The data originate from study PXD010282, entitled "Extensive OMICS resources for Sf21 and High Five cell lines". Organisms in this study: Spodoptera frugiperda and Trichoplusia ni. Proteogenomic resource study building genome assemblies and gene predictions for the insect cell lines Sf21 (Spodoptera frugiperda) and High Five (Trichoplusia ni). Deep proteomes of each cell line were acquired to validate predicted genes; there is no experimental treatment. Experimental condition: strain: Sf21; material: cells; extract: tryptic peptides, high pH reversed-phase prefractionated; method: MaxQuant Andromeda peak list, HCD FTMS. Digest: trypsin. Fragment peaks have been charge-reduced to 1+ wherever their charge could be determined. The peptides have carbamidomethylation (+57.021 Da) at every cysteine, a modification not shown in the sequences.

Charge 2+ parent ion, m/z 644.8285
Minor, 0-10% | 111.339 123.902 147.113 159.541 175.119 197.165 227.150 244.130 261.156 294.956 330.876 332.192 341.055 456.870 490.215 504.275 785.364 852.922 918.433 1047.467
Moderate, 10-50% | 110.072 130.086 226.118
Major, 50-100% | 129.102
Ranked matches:
#1 KLENANDATANK (prob. 99%)
Mods: none
Formula: C52H89N17O21
Theoretical neutral mass: 1287.6419 Da
Explained intensity: 60%
Bond coverage: 6 of 11
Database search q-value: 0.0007
Observed mass: 1287.642 Da
Residues the ladder does not order: K1-L2, N4-D7, A8-T9
Explained peaks: 129.10 is y1-H2O, 130.09 is y1-NH3, 147.11 is y1, 244.13 is y2-NH3, 261.16 is y2, 332.19 is y3, 504.28 is y5, 785.36 is b7, 918.43 is y9, 1047.47 is y10